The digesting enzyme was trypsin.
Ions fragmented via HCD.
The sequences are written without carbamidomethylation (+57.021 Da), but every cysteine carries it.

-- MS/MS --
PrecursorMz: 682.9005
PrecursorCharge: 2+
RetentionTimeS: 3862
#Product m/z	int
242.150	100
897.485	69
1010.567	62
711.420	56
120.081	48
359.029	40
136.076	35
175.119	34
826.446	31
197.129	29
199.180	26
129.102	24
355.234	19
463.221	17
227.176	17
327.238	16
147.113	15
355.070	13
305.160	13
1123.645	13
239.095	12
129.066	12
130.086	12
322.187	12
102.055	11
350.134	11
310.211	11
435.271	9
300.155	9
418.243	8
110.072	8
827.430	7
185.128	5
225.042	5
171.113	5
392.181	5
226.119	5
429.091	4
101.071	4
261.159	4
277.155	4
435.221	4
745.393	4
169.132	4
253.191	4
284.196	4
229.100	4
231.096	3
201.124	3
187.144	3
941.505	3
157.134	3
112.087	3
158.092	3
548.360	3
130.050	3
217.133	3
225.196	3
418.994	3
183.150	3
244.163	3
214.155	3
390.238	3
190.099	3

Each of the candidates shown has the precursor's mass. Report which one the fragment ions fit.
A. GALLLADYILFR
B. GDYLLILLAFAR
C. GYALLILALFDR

A = GALLLADYILFR. Series b and y, matched ions: 12 for A, 1 for B and 1 for C.

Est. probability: 99%
Marked peaks: 242.150 is b3 | 897.485 is y7 | 1010.567 is y8 | 711.420 is y5 | 120.081 is F immonium | 136.076 is Y immonium | 175.119 is y1 | 826.446 is y6 | 199.180 is LL-CO internal | 355.234 is b4 | 463.221 is LADY internal | 227.176 is LL internal | 327.238 is a4 | 305.160 is y2-NH3 | 1123.645 is y9 | 129.066 is b2 | 322.187 is y2 | 350.134 is ADY internal | 435.271 is y3 | 300.155 is LAD internal | 418.243 is y3-NH3 | 185.128 is AL internal | 392.181 is DYI internal | 101.071 is a2 | 261.159 is LF internal | 277.155 is YI internal | 157.134 is AL-CO internal | 112.087 is R-NH3 immonium | 158.092 is y1-NH3 | 548.360 is y4 | 214.155 is a3 | 390.238 is YIL internal